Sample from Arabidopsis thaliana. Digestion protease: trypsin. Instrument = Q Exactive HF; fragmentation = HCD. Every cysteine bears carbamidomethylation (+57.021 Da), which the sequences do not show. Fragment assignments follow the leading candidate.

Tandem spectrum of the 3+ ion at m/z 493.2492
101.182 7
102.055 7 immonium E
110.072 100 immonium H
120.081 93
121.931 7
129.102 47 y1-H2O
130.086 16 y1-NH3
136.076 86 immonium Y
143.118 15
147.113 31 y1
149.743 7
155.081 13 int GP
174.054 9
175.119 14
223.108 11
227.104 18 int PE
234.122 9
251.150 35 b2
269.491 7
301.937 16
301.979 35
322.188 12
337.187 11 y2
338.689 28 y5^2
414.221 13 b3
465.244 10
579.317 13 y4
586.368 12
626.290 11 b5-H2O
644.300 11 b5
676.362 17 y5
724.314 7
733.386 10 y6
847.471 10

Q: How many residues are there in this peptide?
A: Its length is 12 residues.

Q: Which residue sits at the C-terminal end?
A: K = lysine.

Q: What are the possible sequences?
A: {"IHYETTGPEIW(kyn)K": "90%"}

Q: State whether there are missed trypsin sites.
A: The peptide contains none.

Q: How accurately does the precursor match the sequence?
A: Expected m/z 493.2489; deviation +0.6 ppm.

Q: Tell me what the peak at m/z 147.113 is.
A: The m/z 147.113 peak is y1, meaning the last residue (K), charge 1+.